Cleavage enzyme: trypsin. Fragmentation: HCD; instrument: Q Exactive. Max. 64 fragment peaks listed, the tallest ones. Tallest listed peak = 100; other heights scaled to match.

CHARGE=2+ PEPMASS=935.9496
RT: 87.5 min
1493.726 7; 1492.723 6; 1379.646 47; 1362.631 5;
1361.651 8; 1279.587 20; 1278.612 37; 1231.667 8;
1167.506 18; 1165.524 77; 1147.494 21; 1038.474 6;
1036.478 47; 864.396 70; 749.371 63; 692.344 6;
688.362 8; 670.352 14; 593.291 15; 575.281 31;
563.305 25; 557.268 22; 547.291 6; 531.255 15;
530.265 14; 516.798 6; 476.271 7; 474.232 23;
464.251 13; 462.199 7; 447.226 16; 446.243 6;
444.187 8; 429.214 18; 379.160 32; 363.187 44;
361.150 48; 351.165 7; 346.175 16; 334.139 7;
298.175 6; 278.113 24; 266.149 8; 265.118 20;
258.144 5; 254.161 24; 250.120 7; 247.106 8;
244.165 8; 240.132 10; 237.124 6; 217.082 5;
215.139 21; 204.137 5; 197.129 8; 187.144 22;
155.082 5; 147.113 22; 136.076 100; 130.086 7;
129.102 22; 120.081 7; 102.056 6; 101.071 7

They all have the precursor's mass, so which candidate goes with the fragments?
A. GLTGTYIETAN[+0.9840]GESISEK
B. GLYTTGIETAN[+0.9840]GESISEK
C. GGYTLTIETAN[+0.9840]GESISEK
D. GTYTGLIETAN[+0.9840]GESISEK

Final answer: C, GGYTLTIETAN[+0.9840]GESISEK.

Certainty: 99%
Annotation:
| m/z | ion |
|---|---|
| 136.076 | imm. Y |
| 1165.524 | y11+ |
| 864.396 | y8+ |
| 749.371 | y7+ |
| 361.150 | b4-H2O+ |
| 1379.646 | y13+ |
| 1036.478 | y10+ |
| 363.187 | y3+ |
| 1278.612 | y12+ |
| 379.160 | b4+ |
| 575.281 | b6-H2O+ |
| 563.305 | y5+ |
| 278.113 | b3+ |
| 474.232 | b5-H2O+ |
| 147.113 | y1+ |
| 129.102 | y1-H2O+ |
| 187.144 | TL-CO internal |
| 215.139 | TL internal |
| 1147.494 | y11-H2O+ |
| 265.118 | YT internal |
| 593.291 | b6+ |
| 197.129 | TL-H2O internal |
| 1361.651 | y13-H2O+ |
| 247.106 | YT-H2O internal |
| 688.362 | b7-H2O+ |
| 250.120 | a3+ |
| 130.086 | y1-NH3+ |
| 476.271 | y4+ |
| 351.165 | a4+ |
| 1493.726 | y14+ isotope |
| 692.344 | y6+ |
| 102.056 | imm. E |
| 237.124 | YT-CO internal |
| 1492.723 | y14+ |
| 1362.631 | y13-NH3+ |
| 217.082 | ES internal |
| 258.144 | y2-H2O+ |